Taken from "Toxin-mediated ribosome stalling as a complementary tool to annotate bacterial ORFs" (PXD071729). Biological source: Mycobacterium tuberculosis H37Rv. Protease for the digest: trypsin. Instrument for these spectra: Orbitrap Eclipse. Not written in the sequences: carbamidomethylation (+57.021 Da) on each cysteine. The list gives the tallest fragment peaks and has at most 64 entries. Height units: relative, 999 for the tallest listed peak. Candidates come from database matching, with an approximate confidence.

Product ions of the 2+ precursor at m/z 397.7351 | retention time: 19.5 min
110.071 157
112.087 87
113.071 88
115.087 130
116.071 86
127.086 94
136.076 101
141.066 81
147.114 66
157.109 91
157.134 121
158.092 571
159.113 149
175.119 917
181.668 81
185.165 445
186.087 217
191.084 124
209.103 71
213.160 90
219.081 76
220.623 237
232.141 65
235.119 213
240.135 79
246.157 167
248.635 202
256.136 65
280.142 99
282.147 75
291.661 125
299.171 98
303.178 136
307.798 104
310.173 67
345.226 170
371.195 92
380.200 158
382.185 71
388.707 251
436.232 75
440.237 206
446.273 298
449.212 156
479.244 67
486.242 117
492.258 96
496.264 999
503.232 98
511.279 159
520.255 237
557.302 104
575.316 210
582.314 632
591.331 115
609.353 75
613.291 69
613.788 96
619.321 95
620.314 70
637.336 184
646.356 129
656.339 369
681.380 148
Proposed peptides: {"LVAAHAGR": "99%"}
Chemical formula: C34H59N13O9
Precursor mass error: -0.3 ppm
Matched intensity: 37%
Bond coverage: 7 of 7
From protein: Long-chain-fatty-acid--CoA ligase FadD13 (fadD12, O06831)
Taxon: Mycobacterium tuberculosis
Order not shown by the fragments: none
Identified fragments:
110.071 157 immonium H
112.087 87 immonium R-NH3
113.071 88 n/a
115.087 130 n/a
116.071 86 n/a
127.086 94 n/a
136.076 101 n/a
141.066 81 n/a
147.114 66 n/a
157.109 91 y1-H2O
157.134 121 n/a
158.092 571 y1-NH3
159.113 149 n/a
175.119 917 y1
181.668 81 n/a
185.165 445 a2
186.087 217 n/a
191.084 124 n/a
209.103 71 n/a
213.160 90 b2
219.081 76 n/a
220.623 237 y4(2+)
232.141 65 y2
235.119 213 n/a
240.135 79 n/a
246.157 167 n/a
248.635 202 n/a
256.136 65 n/a
280.142 99 int. AAH
282.147 75 n/a
291.661 125 y6(2+)
299.171 98 n/a
303.178 136 y3
307.798 104 n/a
310.173 67 n/a
345.226 170 n/a
371.195 92 n/a
380.200 158 n/a
382.185 71 n/a
388.707 251 n/a
436.232 75 n/a
440.237 206 y4
446.273 298 n/a
449.212 156 n/a
479.244 67 n/a
486.242 117 n/a
492.258 96 n/a
496.264 999 n/a
503.232 98 n/a
511.279 159 y5
520.255 237 n/a
557.302 104 n/a
575.316 210 n/a
582.314 632 y6
591.331 115 n/a
609.353 75 n/a
613.291 69 n/a
613.788 96 n/a
619.321 95 n/a
620.314 70 n/a
637.336 184 n/a
646.356 129 n/a
656.339 369 n/a
681.380 148 y7
Looks chimeric with: M[+15.9949]AETVAR, 2+, precursor 397.20. Ions: b2 219.081, y2 246.157, y3 345.226, y4 446.273, y5 575.316, y6 646.356